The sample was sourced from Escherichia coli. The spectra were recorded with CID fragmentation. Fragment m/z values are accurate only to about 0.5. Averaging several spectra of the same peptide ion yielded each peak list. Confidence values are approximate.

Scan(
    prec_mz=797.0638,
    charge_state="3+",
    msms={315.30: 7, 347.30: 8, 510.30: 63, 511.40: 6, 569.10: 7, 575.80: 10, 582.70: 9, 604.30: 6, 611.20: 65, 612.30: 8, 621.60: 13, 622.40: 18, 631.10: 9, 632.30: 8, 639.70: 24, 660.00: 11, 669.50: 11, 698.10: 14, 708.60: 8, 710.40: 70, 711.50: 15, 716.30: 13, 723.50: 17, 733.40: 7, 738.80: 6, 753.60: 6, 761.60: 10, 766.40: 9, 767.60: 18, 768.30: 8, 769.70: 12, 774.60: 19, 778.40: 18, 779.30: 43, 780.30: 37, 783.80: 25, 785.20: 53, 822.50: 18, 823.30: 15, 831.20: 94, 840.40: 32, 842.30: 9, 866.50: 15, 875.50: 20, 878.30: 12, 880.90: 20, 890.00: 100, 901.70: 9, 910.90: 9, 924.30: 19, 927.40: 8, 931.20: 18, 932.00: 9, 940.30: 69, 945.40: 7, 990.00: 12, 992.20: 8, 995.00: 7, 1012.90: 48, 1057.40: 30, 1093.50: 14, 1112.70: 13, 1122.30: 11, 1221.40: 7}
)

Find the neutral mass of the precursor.
Neutral mass = 3 × (m/z − 1.00728) = 2388.170 Da.

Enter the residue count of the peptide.
Residues: 22.

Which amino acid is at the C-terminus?
Lysine, written K.

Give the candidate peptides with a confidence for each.
Q(pyro)LADGTAKPEVQDETLVTYAEK
Est. probability: 0.99

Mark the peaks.
347.30	y3
510.30	y4
511.40	y4 iso1
569.10	b6
611.20	y5
660.00	b13-H2O^2
710.40	y6
711.50	y6 iso1
733.40	b14^2
768.30	b8
783.80	b15^2
840.40	b16^2
875.50	y15^2
880.90	b17-H2O^2
890.00	b17^2
910.90	y16^2
924.30	y8
940.30	b18^2
990.00	y18^2
1012.90	b19-H2O^2
1057.40	b20^2
1093.50	b11
1122.30	b21^2
1221.40	b12

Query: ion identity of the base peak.
The peak at m/z 890.00 comes from b17^2, that is, the first 17 residues (QLADGTAKPEVQDETLV), charge 2+.

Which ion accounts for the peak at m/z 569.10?
Peak m/z 569.10 -> b6: the first 6 residues (QLADGT), charge 1+.